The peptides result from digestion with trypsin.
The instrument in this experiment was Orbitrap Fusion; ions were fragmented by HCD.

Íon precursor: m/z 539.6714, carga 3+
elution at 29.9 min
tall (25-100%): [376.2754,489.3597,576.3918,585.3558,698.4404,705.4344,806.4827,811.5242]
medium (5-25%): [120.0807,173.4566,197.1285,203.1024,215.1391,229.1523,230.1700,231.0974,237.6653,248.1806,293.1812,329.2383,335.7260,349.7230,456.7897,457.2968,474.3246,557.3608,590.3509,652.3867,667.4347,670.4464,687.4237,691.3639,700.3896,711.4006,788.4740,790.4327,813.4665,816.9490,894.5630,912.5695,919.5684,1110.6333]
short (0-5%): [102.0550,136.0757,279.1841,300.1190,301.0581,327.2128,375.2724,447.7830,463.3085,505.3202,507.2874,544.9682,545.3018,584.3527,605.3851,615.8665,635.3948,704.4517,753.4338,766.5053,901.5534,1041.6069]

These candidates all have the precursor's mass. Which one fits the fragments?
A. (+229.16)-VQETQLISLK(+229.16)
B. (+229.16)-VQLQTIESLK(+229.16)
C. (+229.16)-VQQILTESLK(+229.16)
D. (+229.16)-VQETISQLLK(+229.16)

Answer: C
Looking at matched b and y ions, we get 6 for A, 10 for B, 13 for C and 4 for D.

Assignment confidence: very high
Peaks accounted for:
Imm-E 102.0550
internal LT-H2O 197.1285
internal TE-CO 203.1024
internal LT 215.1391
whole tag 230.1700
internal TE 231.0974
b_1 329.2383
y_1 376.2754
b_2 457.2968
y_2 489.3597
a_3 557.3608
y_3 576.3918
b_3 585.3558
a_4 670.4464
y_4-H2O 687.4237
b_4 698.4404
y_4 705.4344
y_5-H2O 788.4740
y_5 806.4827
b_5 811.5242
b_6-H2O 894.5630
y_6-H2O 901.5534
b_6 912.5695
y_6 919.5684
b_7 1041.6069
b_8-H2O 1110.6333